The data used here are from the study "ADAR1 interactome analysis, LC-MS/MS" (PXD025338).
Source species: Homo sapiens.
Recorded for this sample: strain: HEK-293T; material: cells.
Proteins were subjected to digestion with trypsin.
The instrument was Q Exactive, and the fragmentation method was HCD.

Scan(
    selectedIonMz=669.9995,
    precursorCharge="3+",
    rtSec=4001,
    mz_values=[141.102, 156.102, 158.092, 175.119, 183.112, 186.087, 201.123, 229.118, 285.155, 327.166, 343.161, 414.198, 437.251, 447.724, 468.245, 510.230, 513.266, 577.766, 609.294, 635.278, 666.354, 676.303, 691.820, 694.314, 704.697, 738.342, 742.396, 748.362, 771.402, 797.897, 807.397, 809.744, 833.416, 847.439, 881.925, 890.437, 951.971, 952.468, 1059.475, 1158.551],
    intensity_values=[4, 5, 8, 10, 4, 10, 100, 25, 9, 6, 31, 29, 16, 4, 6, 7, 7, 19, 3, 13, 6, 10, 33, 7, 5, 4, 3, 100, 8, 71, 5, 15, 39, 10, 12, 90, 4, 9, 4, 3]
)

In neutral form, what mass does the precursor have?
By the relation M = (m/z − 1.00728) × 3, M is 2006.977 Da.

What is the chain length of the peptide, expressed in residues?
Residues: 17.

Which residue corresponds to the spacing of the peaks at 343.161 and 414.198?
Peak-to-peak difference 71.037; matches alanine (A), residue mass 71.037.

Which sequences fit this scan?
DINAVLIDMERQ[+0.9840]GDVYR
Estimated probability: 0.98

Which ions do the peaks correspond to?
y1-NH3 at 158.09, y1 at 175.12, int. NA at 186.09, a2 at 201.12, b2 at 229.12, int. NAV at 285.16, b3 at 343.16, b4 at 414.20, y3 at 437.25, y7++ at 447.72, b5 at 513.27, y9++ at 577.77, y5 at 609.29, y10++ at 635.28, y11++ at 691.82, y6 at 738.34, y12++ at 748.36, y13++ at 797.90, y14++ at 833.42, y15-NH3++ at 881.93, y15++ at 890.44

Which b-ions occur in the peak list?
b2, b3, b4 and b5.

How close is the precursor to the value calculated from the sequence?
theoretical_mz=669.9983; error=+1.8 ppm.

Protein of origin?
Double-stranded RNA-specific adenosine deaminase (ADAR, P55265), residues 329 to 345.